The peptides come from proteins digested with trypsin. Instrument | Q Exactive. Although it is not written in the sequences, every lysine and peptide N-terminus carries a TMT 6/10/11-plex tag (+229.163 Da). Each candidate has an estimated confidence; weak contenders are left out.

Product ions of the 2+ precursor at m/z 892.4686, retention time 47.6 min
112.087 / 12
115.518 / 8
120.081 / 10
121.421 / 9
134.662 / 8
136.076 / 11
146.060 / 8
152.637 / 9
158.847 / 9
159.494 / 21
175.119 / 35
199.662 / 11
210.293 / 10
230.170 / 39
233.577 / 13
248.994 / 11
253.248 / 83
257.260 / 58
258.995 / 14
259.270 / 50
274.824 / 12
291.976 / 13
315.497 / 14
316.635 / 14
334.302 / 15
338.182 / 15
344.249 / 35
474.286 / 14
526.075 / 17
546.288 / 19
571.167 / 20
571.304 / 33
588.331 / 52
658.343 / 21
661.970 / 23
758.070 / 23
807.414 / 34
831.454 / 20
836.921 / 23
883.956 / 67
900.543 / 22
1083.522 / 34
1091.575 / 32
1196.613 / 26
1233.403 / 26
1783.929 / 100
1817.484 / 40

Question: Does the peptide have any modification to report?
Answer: No, nothing to report.

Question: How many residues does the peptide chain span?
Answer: 12 amino acid residues.

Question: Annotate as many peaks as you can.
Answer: 1783.929 [parent], 883.956 [parent-17^2+], 588.331 [b3], 230.170 [intact tag], 175.119 [y1], 1083.522 [y8], 807.414 [y6], 571.304 [b3-17], 1091.575 [b7], 1196.613 [y9], 658.343 [b9-17^2+], 831.454 [b5-17], 546.288 [b7^2+], 338.182 [y2], 112.087 [imm. R-17], 136.076 [imm. Y], 120.081 [imm. F]

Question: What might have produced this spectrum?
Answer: RSDLFENLQNYR 99%

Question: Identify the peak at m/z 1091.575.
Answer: m/z 1091.575 = b7; the first 7 residues (RSDLFEN), charge 1+.

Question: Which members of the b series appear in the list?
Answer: b3 and b7.

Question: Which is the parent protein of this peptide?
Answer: Convicilin (CVCA, P13915, Pisum sativum), residues 182 to 193 (not unique: other genes encoding it, 5).